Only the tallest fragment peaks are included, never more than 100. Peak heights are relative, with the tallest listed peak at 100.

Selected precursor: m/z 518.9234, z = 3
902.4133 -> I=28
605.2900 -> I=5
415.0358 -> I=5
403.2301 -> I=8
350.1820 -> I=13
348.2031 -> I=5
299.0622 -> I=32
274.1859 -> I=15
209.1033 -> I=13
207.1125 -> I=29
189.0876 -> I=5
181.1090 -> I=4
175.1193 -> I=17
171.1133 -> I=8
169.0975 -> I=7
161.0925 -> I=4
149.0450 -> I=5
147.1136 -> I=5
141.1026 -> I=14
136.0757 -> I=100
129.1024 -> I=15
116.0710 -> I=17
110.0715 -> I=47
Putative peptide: YAPLHAPAESDEVR, very likely, 90%
Molecular formula: C68H103N19O23
Calculated mass: 1553.7474 Da
Explained intensity: 73%
Bonds covered: 5 of 13
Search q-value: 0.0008
Fragment ions: 110.0715 Imm-H, 136.0757 Imm-Y, 141.1026 internal-AP-CO, 169.0975 internal-AP, 175.1193 y1, 181.1090 internal-HA-CO, 207.1125 a2, 209.1033 internal-HA, 274.1859 y2, 348.2031 internal-PLH, 403.2301 y3, 605.2900 y5, 902.4133 y8

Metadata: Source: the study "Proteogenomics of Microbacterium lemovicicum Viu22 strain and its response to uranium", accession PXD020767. This sample is of Microbacterium sp. LEw-1055 origin. Sample conditions: strain: Viu22. Protein cleavage by trypsin. Spectra were acquired on Q Exactive HF.